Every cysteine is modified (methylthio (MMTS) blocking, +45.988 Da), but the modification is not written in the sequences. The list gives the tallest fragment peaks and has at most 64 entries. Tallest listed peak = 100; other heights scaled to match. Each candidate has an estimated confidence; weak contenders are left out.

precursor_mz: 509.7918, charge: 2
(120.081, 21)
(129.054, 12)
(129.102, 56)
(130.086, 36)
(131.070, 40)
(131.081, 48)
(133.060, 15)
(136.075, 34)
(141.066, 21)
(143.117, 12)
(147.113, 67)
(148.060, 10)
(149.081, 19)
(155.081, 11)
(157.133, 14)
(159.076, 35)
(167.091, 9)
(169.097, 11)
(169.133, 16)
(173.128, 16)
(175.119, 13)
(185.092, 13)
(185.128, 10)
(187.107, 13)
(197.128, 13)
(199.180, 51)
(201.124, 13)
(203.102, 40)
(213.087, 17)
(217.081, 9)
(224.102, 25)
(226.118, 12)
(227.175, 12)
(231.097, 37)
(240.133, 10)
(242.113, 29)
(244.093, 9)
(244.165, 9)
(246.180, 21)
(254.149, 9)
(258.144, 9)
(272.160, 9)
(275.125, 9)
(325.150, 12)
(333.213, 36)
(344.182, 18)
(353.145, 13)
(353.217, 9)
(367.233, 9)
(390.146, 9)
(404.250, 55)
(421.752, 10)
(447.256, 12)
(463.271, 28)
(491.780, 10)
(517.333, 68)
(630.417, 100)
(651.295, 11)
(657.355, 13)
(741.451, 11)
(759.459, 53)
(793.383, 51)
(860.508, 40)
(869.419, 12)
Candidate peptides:
- GTTELIASVK - near certain, 99%
Bonds covered: 8 of 9
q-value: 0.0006
Residues whose order the peaks leave open: G1-T2
Labelled peaks:
(120.081, 21) [none]
(129.054, 12) [none]
(129.102, 56) [y1-H2O]
(130.086, 36) [y1-NH3]
(131.070, 40) [none]
(131.081, 48) [a2]
(133.060, 15) [none]
(136.075, 34) [none]
(141.066, 21) [b2-H2O]
(143.117, 12) [none]
(147.113, 67) [y1]
(148.060, 10) [none]
(149.081, 19) [none]
(155.081, 11) [none]
(157.133, 14) [int IA-CO]
(159.076, 35) [b2]
(167.091, 9) [none]
(169.097, 11) [int SV-H2O]
(169.133, 16) [none]
(173.128, 16) [none]
(175.119, 13) [none]
(185.092, 13) [int TT-H2O]
(185.128, 10) [int IA]
(187.107, 13) [int SV]
(197.128, 13) [none]
(199.180, 51) [int LI-CO]
(201.124, 13) [none]
(203.102, 40) [int TT]
(213.087, 17) [int TE-H2O]
(217.081, 9) [none]
(224.102, 25) [none]
(226.118, 12) [none]
(227.175, 12) [int LI]
(231.097, 37) [int TE]
(240.133, 10) [int ASV-H2O]
(242.113, 29) [b3-H2O]
(244.093, 9) [none]
(244.165, 9) [none]
(246.180, 21) [y2]
(254.149, 9) [int IAS-H2O]
(258.144, 9) [int ASV]
(272.160, 9) [int IAS]
(275.125, 9) [none]
(325.150, 12) [none]
(333.213, 36) [y3]
(344.182, 18) [int TEL]
(353.145, 13) [none]
(353.217, 9) [none]
(367.233, 9) [none]
(390.146, 9) [none]
(404.250, 55) [y4]
(421.752, 10) [y8-H2O++]
(447.256, 12) [none]
(463.271, 28) [none]
(491.780, 10) [none]
(517.333, 68) [y5]
(630.417, 100) [y6]
(651.295, 11) [none]
(657.355, 13) [none]
(741.451, 11) [y7-H2O]
(759.459, 53) [y7]
(793.383, 51) [none]
(860.508, 40) [y8]
(869.419, 12) [none]

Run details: Sample species: Marchantia polymorpha. Cleaved with trypsin. The spectra come from Orbitrap Exploris 480, and fragmentation was by HCD.